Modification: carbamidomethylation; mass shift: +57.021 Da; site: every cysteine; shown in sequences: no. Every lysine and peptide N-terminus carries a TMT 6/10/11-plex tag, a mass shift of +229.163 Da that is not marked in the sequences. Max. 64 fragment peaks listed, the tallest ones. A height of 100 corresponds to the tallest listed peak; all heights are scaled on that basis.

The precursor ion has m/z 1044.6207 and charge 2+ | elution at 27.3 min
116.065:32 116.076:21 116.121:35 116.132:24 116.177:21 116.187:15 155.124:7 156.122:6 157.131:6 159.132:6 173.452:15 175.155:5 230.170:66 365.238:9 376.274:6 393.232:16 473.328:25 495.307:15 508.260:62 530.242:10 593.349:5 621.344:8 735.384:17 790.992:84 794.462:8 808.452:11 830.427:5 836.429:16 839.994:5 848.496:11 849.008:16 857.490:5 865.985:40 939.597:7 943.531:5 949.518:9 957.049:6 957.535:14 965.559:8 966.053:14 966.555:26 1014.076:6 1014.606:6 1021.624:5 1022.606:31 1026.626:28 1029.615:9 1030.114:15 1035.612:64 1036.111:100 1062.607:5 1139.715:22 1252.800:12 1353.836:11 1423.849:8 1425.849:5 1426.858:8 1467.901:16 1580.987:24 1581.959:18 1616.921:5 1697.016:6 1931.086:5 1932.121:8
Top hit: no peptide assigned
Neutral mass: 2087.227 Da

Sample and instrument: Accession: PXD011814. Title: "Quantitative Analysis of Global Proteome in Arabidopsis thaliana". Sample species: Arabidopsis thaliana. Experimental condition: material: seedling. The peptides result from digestion with trypsin. These are HCD spectra acquired on Q Exactive.